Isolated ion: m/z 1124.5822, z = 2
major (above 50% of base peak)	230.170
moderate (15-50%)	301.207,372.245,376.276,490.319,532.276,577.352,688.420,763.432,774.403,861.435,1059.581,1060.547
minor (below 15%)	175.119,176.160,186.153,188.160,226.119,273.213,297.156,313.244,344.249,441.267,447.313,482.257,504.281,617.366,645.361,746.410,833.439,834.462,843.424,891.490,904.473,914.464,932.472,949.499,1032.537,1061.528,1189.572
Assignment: [TMT6plex]-AAC[Carbamidomethyl]LESAQEPAGAWSNK[TMT6plex]
Probability correct: 0.99
Chemical formula: C91[13C]8H156N24[15N]2O31S | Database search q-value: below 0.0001 | Protein match: Vigilin (Hdlbp, Q8VDJ3) | Measured neutral mass: 2247.150 Da | Residues whose order the peaks leave open: Q8-E9, P10-A11
Explained peaks:
mz,ion
226.119,internal-PAG
230.170,whole tag
273.213,a1
297.156,internal-PAGA
301.207,b1
344.249,a2
372.245,b2
376.276,y1
490.319,y2
504.281,a3
532.276,b3
577.352,y3
617.366,a4
645.361,b4
746.410,y4-NH3
763.432,y4
774.403,b5
833.439,a6
834.462,y5
843.424,b6-H2O
861.435,b6
891.490,y6
904.473,a7
914.464,b7-H2O
932.472,b7
1059.581,y8
1189.572,b9

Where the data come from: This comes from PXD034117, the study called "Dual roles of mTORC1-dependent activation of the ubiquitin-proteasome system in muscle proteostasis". In terms of species, the sample is from Mus musculus. Sample details: material: skeletal muscle. Protein cleavage by trypsin. MS/MS acquired on Q Exactive HF.